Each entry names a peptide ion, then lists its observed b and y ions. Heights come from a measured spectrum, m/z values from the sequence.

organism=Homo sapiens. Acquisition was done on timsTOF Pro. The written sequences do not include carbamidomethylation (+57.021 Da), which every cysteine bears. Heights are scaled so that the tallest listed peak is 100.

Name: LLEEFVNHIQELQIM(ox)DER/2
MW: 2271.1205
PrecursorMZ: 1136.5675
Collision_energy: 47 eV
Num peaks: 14
227.175 63 b2
304.162 41 y2
419.188 76 y3
485.261 43 b4
566.224 43 y4
632.329 54 b5
679.308 56 y5
731.397 16 b6
807.367 78 y6
920.451 71 y7
982.499 92 b8
1049.493 52 y8
1095.583 100 b9
1177.552 54 y9

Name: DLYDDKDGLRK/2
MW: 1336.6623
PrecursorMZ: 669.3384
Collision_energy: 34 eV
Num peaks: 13
229.118 32 b2
303.214 67 y2
392.182 92 b3
416.298 81 y3
473.319 100 y4
507.209 68 b4
588.346 67 y5
622.235 48 b5
716.441 24 y6
750.330 63 b6
831.468 58 y7
946.495 74 y8
1109.559 23 y9

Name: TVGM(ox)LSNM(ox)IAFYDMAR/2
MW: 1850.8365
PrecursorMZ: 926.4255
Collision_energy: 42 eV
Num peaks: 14
246.156 54 y2
258.145 32 b3
377.197 10 y3
405.180 100 b4
492.223 33 y4
655.287 22 y5
719.339 61 b7
802.355 41 y6
873.392 68 y7
986.476 22 y8
1050.496 9 b10
1133.512 18 y9
1247.555 20 y10
1334.587 33 y11

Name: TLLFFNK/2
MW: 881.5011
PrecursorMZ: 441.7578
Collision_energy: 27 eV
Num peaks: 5
215.139 89 b2
408.224 78 y3
555.293 55 y4
668.377 100 y5
781.461 32 y6

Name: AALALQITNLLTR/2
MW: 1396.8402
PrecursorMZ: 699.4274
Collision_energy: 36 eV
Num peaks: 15
256.166 59 b3
327.203 72 b4
389.251 100 y3
440.287 61 b5
502.335 39 y4
568.345 57 b6
616.378 37 y5
681.429 18 b7
717.425 48 y6
782.477 25 b8
830.509 97 y7
958.568 75 y8
1009.604 35 b10
1071.652 32 y9
1142.689 39 y10

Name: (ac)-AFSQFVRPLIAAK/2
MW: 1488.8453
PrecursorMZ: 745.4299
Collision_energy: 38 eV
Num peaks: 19
218.150 100 y2
261.123 60 b2
289.187 95 y3
348.155 47 b3
402.271 65 y4
476.214 56 b4
612.408 66 y6
623.282 59 b5
722.351 24 b6
768.509 51 y7
867.577 74 y8
878.452 38 b7
1014.646 65 y9
1088.589 24 b9
1142.704 44 y10
1201.673 12 b10
1229.736 26 y11
1272.710 52 b11
1343.747 13 b12